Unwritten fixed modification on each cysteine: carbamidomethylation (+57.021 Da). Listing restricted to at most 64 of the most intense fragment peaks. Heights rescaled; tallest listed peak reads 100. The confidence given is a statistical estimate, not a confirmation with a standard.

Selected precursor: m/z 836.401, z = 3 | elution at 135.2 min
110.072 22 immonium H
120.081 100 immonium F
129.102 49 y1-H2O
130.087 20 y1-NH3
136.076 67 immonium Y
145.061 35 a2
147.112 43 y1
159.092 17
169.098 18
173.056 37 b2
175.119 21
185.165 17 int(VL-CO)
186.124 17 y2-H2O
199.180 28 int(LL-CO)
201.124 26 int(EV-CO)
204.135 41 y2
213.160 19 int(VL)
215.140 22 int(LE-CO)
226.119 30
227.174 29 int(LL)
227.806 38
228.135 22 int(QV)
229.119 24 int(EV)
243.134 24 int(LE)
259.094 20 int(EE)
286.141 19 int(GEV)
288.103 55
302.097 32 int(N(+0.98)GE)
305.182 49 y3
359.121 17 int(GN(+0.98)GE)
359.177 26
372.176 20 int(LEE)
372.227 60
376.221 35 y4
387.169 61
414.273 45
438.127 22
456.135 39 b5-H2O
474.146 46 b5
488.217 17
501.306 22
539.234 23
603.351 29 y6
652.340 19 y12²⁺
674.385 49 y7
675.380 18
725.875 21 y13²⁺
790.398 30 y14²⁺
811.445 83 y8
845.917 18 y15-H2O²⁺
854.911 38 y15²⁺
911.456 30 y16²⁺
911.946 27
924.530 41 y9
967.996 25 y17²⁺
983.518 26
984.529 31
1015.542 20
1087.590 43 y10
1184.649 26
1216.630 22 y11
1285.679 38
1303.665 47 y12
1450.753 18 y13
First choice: DGN(+0.98)GEVLLEEFSEYIHAQVATGK, 0.95
Mods: deamidation on N3; Formula: C110H167N27O40; Monoisotopic mass: 2506.1864 Da; Share of listed intensity explained: 69%; Bond coverage: 18 of 22; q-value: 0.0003; Protein: Peptidyl-prolyl cis-trans isomerase FKBP9 (Fkbp9, Q9Z247); Protein positions: 503-525; Protein's organism: Mus musculus; Neutral mass: 2506.181 Da; Residues whose order the peaks leave open: D1-G2, N3-E5, Q18-V19

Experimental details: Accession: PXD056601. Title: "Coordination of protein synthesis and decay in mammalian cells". The sample material stems from Mus musculus. Proteins were proteolysed with trypsin. Instrument and fragmentation method: Orbitrap Exploris 480, HCD.